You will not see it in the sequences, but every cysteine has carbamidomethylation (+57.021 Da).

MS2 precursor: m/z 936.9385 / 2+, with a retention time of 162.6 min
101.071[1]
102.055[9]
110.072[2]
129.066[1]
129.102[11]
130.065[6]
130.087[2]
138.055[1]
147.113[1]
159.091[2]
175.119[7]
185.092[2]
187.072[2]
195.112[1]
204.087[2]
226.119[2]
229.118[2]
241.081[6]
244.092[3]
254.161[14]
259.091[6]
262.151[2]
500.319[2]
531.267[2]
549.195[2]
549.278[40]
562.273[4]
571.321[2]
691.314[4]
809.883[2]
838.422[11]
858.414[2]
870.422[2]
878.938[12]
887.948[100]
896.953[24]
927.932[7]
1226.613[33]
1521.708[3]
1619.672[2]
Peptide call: RPPES(+79.97)PPIVEEWNSR
Match probability: 0.99
PTMs: phosphorylation on S5
Precursor error: +3.1 ppm
Bond coverage: 6 of 14
Precursor neutral mass: 1871.862 Da
Order taken from the database: R1-P2, P3-S5, P6-E10, W12-N13
Assigned peaks:
y1 +R: 175.119
y2 +S: 262.151
y4 +WN: 562.273
y5 +E: 691.314
y10: 1226.613
b2 +RP: 254.161
b5-H3PO4: 549.278
p-H3PO4++: 887.948
p-H2O++: 927.932
internal PP: 195.112
internal VE: 229.118
internal EE-H2O: 241.081
internal EE: 259.091
imm(E): 102.055
imm(W): 159.091

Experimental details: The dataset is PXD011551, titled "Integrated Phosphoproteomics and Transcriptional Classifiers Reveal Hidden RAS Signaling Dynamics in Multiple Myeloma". The analysed material came from Homo sapiens. Cells lysed in guanidine HCl, trypsin digested, desalted on C18, phosphopeptides enriched by Fe3+-IMAC; nanoLC 3.5 h gradient on C18, Q Exactive Plus, data-dependent HCD, label-free. Recorded for this sample: health: multiple myeloma; strain: AMO-1; extract: phosphopeptide enrichment (Fe3+-IMAC). The proteins had been digested by trypsin. Instrument: Q Exactive Plus; fragmentation: HCD.